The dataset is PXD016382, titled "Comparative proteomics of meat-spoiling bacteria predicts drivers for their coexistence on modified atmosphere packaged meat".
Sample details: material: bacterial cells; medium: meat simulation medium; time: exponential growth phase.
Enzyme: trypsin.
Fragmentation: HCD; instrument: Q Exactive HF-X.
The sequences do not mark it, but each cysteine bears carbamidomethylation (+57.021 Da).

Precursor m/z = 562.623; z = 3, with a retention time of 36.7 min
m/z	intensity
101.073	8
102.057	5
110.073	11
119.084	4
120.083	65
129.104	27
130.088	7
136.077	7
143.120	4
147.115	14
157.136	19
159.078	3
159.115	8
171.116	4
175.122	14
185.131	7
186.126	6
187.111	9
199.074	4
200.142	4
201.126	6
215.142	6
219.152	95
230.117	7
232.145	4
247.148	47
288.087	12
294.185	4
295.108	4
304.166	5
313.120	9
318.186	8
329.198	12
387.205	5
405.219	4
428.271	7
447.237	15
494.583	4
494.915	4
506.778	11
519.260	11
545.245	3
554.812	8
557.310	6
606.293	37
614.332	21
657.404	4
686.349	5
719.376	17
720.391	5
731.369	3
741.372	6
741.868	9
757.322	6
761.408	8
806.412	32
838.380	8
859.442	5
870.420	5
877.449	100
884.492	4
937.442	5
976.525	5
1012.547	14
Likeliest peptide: GKLSEGMILSGEHDGR (60%)
Fragment assignments:
102.057 immonium E
110.073 immonium H
175.122 y1
186.126 b2
232.145 y2
741.868 y14-H2O 2+
757.322 y7
806.412 y15-NH3 2+
870.420 y8